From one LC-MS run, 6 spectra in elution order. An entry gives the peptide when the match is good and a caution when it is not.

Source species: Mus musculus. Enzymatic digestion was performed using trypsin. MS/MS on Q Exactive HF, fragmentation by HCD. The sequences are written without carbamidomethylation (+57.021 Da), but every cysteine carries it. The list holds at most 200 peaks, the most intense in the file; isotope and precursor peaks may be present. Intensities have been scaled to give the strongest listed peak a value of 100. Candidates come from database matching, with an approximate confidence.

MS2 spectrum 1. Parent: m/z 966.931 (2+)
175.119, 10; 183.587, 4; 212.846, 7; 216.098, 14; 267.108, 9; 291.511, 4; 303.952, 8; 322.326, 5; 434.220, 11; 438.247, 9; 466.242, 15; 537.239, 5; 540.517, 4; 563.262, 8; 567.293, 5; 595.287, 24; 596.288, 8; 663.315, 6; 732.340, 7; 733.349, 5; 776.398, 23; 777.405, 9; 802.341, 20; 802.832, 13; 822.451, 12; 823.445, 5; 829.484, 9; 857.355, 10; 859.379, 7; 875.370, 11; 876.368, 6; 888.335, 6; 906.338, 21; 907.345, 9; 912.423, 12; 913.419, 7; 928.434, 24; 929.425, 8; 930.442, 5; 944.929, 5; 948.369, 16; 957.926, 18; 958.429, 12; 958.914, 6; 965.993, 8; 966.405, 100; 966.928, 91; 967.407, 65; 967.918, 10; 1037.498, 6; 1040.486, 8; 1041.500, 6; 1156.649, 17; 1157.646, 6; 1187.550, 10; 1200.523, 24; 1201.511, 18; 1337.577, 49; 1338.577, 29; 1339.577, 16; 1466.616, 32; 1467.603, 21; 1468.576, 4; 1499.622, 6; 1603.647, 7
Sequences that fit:
- TNIHEHCQSYVEMQR as its M+1 isotope: high, 99%
Intensity explained: 36% | Residues the ladder does not order: T1-N2, S9-V11, M13-Q14
Annotation: 175.12 y1; 216.10 b2; 267.11 HE internal; 434.22 y3; 438.25 a4; 466.24 b4; 563.26 y4; 567.29 a5; 595.29 b5; 596.29 b5 isotope; 732.34 b6; 733.35 b6 isotope; 802.34 y12^2; 912.42 y7; 913.42 y7 isotope; 957.93 parent-NH3^2; 958.43 parent-NH3^2 isotope; 1040.49 y8; 1200.52 y9; 1337.58 y10; 1338.58 y10 isotope; 1339.58 y10 2nd isotope; 1466.62 y11

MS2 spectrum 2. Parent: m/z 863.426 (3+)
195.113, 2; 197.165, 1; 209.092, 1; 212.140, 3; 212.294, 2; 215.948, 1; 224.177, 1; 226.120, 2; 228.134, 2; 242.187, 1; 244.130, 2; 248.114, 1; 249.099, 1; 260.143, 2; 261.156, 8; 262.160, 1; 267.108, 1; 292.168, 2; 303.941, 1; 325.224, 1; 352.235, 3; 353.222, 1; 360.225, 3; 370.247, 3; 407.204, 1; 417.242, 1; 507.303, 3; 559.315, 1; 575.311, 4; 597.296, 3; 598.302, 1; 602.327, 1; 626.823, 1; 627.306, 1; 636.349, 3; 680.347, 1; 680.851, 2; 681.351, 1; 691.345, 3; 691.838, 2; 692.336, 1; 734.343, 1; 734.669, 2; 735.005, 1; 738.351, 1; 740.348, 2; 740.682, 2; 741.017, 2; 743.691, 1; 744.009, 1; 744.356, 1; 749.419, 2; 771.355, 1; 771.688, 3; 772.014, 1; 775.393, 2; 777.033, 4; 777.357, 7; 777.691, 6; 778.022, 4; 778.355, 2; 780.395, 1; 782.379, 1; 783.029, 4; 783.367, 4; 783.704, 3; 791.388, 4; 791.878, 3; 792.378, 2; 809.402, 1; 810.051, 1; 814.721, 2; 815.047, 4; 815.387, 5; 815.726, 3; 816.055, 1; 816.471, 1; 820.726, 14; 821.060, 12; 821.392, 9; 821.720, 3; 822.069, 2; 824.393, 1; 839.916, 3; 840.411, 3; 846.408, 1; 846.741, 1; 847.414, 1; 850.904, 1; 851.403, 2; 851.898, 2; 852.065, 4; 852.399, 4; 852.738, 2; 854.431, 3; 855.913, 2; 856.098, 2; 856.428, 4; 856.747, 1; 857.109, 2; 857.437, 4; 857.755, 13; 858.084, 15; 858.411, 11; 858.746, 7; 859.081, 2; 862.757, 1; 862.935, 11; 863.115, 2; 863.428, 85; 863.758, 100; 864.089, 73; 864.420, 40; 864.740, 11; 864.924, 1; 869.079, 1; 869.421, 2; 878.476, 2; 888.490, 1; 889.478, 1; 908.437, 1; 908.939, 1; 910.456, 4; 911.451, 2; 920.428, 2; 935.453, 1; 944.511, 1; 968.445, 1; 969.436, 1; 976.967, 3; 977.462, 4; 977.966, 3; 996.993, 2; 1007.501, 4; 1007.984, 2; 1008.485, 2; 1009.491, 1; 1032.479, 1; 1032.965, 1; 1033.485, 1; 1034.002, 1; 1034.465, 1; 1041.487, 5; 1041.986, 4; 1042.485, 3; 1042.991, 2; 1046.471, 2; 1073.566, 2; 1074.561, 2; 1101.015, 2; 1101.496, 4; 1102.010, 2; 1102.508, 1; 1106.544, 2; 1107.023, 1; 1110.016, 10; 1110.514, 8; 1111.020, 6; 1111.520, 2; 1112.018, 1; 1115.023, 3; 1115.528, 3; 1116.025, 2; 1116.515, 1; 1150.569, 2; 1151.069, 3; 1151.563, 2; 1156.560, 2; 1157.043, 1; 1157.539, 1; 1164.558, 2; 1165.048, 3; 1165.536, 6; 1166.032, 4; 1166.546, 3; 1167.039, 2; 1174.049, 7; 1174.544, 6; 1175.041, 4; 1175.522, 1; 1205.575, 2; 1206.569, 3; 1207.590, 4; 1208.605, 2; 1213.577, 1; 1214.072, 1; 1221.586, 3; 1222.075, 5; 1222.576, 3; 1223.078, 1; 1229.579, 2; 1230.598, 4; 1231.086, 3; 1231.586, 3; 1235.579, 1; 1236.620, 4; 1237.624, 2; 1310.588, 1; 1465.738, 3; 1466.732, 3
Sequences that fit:
- KIQHELEEAEERADIAESQVNK with a sodium ion in place of a proton (+21.982 Da); the site is not settled: low, 45%
- KLQHELEEAEERADIAESQVNK with a sodium ion in place of a proton (+21.982 Da) (unlocalised): low, 45%
The I/L forms fit the peaks equally well.
Annotation, taking the likeliest candidate: 224.18 b2-H2O; 228.13 QV internal; 242.19 b2; 244.13 y2-NH3; 249.10 HE-H2O internal; 261.16 y2; 262.16 y2 isotope; 267.11 HE internal; 352.24 b3-H2O; 353.22 b3-NH3; 360.23 y3; 370.25 b3; 507.30 b4; 575.31 y5; 626.82 y11^2; 636.35 b5; 691.35 y12^2; 738.35 b12-NH3^2; 740.35 y19^3; 740.68 y19^3 isotope; 741.02 y19^3 2nd isotope; 749.42 b6; 775.39 y7; 782.38 y14-H2O^2; 783.03 y20^3; 783.37 y20^3 isotope; 783.70 y20^3 2nd isotope; 791.39 y14^2; 820.73 y21^3; 821.06 y21^3 isotope; 821.39 y21^3 2nd isotope; 821.72 y21^3 3rd isotope; 850.90 b14^2; 851.40 b14^2 isotope; 851.90 b14^2 2nd isotope; 855.91 y15^2; 857.44 parent-H2O^3; 857.76 parent-NH3^3; 858.08 parent-NH3^3 isotope; 858.41 parent-NH3^3 2nd isotope; 858.75 parent-NH3^3 3rd isotope; 863.43 parent^3; 863.76 parent^3 isotope; 864.09 parent^3 2nd isotope; 864.42 parent^3 3rd isotope; 878.48 b7; 888.49 y8; 920.43 y16^2; 968.45 y17-NH3^2; 976.97 y17^2; 977.46 y17^2 isotope; 977.97 y17^2 2nd isotope; 1007.50 b8; 1032.48 y18-H2O^2; 1032.97 y18-NH3^2; 1041.49 y18^2; 1041.99 y18^2 isotope; 1042.49 y18^2 2nd isotope; 1042.99 y18^2 3rd isotope; 1101.02 y19-H2O^2; 1101.50 y19-NH3^2; 1110.02 y19^2; 1110.51 y19^2 isotope; 1111.02 y19^2 2nd isotope; 1111.52 y19^2 3rd isotope; 1115.02 b19^2; 1115.53 b19^2 isotope; 1116.03 b19^2 2nd isotope; 1164.56 b20^2; 1165.05 y20-H2O^2; 1165.54 y20-NH3^2; 1166.03 y20-NH3^2 isotope; 1174.05 y20^2; 1174.54 y20^2 isotope; 1175.04 y20^2 2nd isotope; 1207.59 b10; 1221.59 b21^2; 1222.08 y21-NH3^2; 1222.58 y21-NH3^2 isotope; 1223.08 y21-NH3^2 2nd isotope; 1230.60 y21^2; 1235.58 y11-NH3

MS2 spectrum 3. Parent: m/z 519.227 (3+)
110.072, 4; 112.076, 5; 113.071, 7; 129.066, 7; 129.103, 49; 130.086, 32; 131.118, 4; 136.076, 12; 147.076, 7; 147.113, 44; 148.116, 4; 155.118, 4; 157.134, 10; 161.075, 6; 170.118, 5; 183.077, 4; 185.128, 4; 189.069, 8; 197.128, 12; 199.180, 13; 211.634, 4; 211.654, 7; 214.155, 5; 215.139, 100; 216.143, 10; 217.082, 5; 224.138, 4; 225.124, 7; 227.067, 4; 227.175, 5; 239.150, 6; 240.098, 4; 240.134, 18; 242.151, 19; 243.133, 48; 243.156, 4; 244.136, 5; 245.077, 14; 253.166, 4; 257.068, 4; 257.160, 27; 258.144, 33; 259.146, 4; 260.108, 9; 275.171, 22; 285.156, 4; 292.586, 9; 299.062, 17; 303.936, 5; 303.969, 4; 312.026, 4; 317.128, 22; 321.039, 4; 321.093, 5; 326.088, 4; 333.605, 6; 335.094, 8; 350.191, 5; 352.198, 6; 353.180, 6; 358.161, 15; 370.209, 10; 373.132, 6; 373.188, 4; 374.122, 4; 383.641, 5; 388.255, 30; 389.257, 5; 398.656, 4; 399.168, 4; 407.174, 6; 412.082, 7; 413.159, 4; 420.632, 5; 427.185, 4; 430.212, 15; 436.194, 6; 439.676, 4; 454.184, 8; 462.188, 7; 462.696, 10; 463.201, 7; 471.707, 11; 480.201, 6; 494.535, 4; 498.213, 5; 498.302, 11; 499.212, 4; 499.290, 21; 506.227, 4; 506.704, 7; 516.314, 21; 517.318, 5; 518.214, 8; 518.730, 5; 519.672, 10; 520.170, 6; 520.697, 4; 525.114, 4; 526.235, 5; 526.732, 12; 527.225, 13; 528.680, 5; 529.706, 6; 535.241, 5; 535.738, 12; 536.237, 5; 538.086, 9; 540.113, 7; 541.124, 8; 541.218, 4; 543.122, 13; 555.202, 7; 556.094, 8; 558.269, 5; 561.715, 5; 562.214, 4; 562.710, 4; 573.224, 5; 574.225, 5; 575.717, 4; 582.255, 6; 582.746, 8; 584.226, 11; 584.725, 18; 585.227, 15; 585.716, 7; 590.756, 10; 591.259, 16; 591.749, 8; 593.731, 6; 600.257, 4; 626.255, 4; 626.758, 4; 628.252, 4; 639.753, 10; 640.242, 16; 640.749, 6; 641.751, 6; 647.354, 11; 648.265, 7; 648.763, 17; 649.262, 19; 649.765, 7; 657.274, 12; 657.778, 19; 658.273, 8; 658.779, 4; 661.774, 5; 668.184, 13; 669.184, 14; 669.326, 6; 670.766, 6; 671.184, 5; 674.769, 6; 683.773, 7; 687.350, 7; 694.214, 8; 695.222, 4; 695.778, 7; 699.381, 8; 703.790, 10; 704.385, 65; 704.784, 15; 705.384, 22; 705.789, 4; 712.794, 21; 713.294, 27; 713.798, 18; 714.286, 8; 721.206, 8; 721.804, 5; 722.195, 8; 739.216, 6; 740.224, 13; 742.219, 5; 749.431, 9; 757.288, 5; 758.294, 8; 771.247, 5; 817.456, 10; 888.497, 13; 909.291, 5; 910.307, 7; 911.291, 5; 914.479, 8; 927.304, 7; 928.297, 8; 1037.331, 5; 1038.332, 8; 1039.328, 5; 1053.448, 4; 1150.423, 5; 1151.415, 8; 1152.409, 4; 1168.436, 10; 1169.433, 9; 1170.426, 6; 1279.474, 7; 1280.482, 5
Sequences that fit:
- IEDEQALGMQLQK with an iron(III) ion in place of three protons (+52.911 Da) (unlocalised): fairly high, 90%
Annotation: 129.10 y1-H2O; 130.09 y1-NH3; 147.11 y1; 148.12 y1 isotope; 157.13 AL-CO internal; 161.08 GM-CO internal; 185.13 AL internal; 189.07 GM internal; 214.16 QL-CO internal; 215.14 a2; 216.14 a2 isotope; 217.08 ED-CO internal; 225.12 b2-H2O; 227.07 ED-H2O internal; 242.15 QL internal; 243.13 b2; 243.16 QL internal isotope; 244.14 b2 isotope; 245.08 ED internal; 257.16 y2-H2O; 258.14 y2-NH3; 259.15 y2-NH3 isotope; 260.11 MQ internal; 275.17 y2; 317.13 GMQ internal; 358.16 b3; 370.21 QLQ internal; 373.19 MQL internal; 388.26 y3; 389.26 y3 isotope; 430.21 LGMQ internal; 498.30 y4-H2O; 499.29 y4-NH3; 516.31 y4; 517.32 y4 isotope; 540.11 b4; 590.76 y10-H2O^2; 647.35 y5; 648.27 y11-H2O^2; 648.76 y11-NH3^2; 649.26 y11-NH3^2 isotope; 649.77 y11-NH3^2 2nd isotope; 657.27 y11^2; 657.78 y11^2 isotope; 687.35 y6-NH3; 712.79 y12-H2O^2; 713.29 y12-H2O^2 isotope; 713.80 y12-H2O^2 2nd isotope; 721.21 b6-H2O; 739.22 b6; 817.46 y7; 888.50 y8

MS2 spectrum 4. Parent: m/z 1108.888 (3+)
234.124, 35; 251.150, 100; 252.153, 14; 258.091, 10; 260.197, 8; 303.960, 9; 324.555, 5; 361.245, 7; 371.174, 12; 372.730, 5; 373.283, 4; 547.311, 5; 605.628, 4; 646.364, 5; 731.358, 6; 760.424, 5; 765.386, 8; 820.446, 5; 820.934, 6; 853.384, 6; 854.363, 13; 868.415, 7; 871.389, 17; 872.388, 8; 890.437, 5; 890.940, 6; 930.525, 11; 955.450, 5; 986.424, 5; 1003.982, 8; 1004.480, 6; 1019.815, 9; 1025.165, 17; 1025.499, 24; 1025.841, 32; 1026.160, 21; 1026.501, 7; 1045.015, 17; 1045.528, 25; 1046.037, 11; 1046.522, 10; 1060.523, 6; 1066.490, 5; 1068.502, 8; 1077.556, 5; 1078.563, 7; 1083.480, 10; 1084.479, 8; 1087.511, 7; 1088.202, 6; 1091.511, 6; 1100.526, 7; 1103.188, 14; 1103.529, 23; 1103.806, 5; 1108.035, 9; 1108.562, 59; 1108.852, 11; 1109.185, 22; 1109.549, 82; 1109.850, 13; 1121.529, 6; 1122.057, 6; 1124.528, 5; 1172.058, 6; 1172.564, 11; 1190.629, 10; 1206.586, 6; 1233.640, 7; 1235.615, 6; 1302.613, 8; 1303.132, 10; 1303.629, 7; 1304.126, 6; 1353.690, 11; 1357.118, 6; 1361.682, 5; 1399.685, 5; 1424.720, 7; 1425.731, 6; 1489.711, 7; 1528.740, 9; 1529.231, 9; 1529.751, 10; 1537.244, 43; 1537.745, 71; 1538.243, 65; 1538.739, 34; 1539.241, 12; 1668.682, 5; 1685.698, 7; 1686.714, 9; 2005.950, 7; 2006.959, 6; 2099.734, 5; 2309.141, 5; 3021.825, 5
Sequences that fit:
- LHPCLVNFHSLPEPERNYNLQMSGETLK as its M+1 isotope: medium, 65%
- LHPCLVNFHSLPEPERN(+0.98)YNLQMSGETLK: very low, 10%
- LHPCLVNFHSLPEPERNYN(+0.98)LQMSGETLK: very low, 10%
Either deamidation, or the instrument picked a heavier isotope.
Annotation, taking the likeliest candidate: 251.15 b2; 252.15 b2 isotope; 260.20 y2; 361.25 y3; 371.17 PCL internal; 547.31 y5; 731.36 PCLVNF internal; 765.39 y7; 890.44 y15^2; 890.94 y15^2 isotope; 1025.17 y26^3; 1025.50 y26^3 isotope; 1025.84 y26^3 2nd isotope; 1100.53 b9-H2O; 1172.06 y20^2; 1172.56 y20^2 isotope; 1302.61 y22^2; 1399.69 y24-H2O^2; 1528.74 y26-NH3^2; 1529.23 y26-NH3^2 isotope; 1537.24 y26^2; 1537.75 y26^2 isotope; 1538.24 y26^2 2nd isotope; 1538.74 y26^2 3rd isotope; 2005.95 y17; 2006.96 y17 isotope

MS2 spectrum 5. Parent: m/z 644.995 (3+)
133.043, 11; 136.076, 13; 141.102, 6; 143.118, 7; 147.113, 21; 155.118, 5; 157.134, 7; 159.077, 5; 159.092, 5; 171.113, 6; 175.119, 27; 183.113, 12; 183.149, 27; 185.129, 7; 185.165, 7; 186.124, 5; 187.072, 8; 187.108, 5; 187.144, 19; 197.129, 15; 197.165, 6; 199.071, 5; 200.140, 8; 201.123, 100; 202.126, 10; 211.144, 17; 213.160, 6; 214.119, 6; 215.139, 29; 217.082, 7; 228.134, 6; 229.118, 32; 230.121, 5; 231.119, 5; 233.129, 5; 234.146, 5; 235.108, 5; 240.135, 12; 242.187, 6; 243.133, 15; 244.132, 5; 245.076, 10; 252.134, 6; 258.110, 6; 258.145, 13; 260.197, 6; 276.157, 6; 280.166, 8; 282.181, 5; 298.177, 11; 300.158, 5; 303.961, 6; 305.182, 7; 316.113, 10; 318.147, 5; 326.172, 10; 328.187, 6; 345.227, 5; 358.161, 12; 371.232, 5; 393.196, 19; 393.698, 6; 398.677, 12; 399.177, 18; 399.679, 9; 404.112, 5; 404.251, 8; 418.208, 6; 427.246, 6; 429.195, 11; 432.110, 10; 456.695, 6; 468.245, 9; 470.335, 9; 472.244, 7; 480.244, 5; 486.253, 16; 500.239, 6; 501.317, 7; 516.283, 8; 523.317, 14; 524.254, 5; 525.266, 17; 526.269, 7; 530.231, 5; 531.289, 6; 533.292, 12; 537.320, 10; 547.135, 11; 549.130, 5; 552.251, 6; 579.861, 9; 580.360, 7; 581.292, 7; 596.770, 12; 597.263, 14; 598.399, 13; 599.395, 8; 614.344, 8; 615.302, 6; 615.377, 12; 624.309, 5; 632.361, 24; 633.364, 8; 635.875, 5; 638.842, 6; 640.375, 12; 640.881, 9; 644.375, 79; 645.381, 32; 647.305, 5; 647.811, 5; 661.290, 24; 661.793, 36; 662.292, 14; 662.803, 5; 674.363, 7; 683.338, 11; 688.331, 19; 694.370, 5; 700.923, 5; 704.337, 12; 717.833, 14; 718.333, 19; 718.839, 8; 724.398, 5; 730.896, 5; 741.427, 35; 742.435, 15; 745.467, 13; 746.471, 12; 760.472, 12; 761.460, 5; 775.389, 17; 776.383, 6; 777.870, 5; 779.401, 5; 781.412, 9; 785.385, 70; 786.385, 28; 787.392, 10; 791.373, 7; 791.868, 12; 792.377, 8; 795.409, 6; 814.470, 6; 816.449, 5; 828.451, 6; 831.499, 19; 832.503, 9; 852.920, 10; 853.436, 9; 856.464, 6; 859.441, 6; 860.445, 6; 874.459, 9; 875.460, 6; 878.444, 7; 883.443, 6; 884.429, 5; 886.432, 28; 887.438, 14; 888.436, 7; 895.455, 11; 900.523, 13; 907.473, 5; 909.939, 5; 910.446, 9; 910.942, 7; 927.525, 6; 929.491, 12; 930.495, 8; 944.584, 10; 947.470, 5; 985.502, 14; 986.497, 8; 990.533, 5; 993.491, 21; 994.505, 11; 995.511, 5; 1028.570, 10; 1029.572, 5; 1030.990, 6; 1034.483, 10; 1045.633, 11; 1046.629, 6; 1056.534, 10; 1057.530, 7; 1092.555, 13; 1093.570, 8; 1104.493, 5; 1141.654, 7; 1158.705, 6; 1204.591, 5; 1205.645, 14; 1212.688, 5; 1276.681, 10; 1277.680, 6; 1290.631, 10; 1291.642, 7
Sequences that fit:
- GGVSMPLSFAVTPYGYASK as its M+1 isotope: high, 99%
Intensity explained: 16% | Residues the ladder does not order: G1-V3, S4-L7, S8-F9
Annotation: 136.08 imm. Y; 147.11 y1; 186.12 a3; 214.12 b3; 234.15 y2; 305.18 y3; 393.20 y7^2; 393.70 y7^2 isotope; 468.25 y4; 525.27 y5; 526.27 y5 isotope; 688.33 y6; 785.39 y7; 786.39 y7 isotope; 787.39 y7 2nd isotope; 886.43 y8; 887.44 y8 isotope; 888.44 y8 2nd isotope; 947.47 b10; 985.50 y9; 986.50 y9 isotope; 1056.53 y10; 1057.53 y10 isotope; 1290.63 y12; 1291.64 y12 isotope

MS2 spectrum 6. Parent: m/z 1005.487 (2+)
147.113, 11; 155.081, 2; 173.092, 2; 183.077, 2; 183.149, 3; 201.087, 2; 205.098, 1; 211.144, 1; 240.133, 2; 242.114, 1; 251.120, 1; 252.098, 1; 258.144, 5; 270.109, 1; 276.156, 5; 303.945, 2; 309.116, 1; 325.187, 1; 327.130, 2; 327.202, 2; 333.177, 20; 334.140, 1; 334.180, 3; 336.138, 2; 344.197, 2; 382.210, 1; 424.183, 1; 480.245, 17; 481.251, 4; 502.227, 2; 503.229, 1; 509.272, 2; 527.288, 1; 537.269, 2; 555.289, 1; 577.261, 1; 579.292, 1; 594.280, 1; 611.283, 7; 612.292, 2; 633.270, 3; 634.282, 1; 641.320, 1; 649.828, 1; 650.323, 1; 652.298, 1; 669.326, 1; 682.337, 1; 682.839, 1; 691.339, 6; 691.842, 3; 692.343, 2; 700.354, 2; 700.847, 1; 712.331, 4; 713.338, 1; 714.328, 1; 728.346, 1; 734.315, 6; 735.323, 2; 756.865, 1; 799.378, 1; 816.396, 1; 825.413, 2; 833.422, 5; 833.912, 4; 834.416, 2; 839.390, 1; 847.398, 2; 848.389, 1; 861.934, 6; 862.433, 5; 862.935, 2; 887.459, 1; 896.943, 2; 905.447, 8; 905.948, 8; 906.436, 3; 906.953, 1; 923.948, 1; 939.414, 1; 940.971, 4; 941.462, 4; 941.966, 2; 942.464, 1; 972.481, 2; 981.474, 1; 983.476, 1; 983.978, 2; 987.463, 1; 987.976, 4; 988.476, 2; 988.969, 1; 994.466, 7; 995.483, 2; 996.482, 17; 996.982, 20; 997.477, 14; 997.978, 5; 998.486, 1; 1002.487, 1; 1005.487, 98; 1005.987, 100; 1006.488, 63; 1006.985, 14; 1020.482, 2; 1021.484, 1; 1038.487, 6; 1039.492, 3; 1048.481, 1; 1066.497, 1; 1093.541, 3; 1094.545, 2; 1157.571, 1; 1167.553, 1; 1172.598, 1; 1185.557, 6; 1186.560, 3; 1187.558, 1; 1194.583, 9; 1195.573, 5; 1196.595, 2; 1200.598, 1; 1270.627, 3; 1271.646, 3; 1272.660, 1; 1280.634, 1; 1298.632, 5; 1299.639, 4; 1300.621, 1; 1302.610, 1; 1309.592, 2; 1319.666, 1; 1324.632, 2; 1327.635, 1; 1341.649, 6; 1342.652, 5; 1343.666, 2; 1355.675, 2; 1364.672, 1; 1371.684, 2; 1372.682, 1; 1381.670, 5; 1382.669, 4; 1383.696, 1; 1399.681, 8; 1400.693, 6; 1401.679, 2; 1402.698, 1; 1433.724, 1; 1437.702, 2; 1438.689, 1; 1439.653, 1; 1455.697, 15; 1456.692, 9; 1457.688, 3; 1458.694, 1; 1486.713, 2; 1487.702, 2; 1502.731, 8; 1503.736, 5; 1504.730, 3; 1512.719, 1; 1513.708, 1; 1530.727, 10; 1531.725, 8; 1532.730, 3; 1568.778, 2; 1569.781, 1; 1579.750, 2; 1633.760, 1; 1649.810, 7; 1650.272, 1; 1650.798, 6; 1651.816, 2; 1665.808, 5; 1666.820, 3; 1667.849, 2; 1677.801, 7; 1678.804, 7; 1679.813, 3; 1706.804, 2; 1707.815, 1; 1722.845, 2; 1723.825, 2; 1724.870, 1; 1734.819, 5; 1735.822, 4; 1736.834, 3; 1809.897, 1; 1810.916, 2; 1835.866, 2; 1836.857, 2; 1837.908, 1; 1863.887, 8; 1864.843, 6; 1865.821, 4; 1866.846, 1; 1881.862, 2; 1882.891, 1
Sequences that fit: no confident match